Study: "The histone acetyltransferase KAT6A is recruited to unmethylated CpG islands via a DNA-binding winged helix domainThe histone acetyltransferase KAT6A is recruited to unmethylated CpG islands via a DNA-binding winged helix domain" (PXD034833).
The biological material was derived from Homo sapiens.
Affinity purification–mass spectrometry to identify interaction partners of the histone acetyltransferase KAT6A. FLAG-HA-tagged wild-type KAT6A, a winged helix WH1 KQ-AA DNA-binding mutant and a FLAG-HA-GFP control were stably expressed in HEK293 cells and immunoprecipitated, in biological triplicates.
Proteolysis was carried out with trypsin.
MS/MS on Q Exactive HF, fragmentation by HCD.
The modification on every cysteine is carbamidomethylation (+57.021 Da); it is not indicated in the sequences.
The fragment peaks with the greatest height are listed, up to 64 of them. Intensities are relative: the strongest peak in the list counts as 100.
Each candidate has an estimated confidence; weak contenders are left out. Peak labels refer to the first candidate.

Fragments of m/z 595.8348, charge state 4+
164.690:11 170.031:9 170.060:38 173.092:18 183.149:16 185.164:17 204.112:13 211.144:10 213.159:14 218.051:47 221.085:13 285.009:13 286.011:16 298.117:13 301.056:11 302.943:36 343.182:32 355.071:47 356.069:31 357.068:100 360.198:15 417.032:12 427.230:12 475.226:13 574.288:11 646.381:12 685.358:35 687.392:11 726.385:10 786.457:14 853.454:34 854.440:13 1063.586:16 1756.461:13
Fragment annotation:
298.117 → b2-NH3
343.182 → y6 2+
360.198 → y3
427.230 → y8 2+
475.226 → y4
646.381 → y18 3+
685.358 → y6
853.454 → y8
1063.586 → y10
Best candidate: WQEPPPVKQVKPLPAPLDGQR - 0.90
Mods: none | Formula: C110H174N30O29 | Monoisotopic mass: 2379.3063 Da | Bond coverage: 6 of 20 | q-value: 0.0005 | Protein match: U4/U6 small nuclear ribonucleoprotein Prp31 (PRPF31, Q8WWY3) | Observed mass: 2379.310 Da | Order taken from the database: W1-E3, P4-K11, P12-L13, P14-A15, P16-L17, G19-R21